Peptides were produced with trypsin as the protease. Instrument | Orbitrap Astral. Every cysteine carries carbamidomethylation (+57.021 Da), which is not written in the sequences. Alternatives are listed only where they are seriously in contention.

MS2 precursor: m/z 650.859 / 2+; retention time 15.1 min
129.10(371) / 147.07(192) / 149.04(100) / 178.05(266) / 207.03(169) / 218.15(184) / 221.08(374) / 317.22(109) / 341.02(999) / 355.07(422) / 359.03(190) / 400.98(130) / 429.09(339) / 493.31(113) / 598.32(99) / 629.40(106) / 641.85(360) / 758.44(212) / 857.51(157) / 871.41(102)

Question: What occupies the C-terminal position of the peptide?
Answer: K, lysine.

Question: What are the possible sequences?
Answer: EGEKVEAGAIVAK
Estimated probability: 0.99

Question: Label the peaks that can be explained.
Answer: 129.10 (y1-H2O), 218.15 (y2), 317.22 (y3), 493.31 (y10^2+), 629.40 (y7), 641.85 (parent-H2O^2+), 758.44 (y8), 857.51 (y9), 871.41 (b9)

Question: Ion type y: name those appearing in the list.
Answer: y2, y3, y7, y8, y9 and y10.

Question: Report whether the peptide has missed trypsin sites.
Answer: 1 skipped, after K4.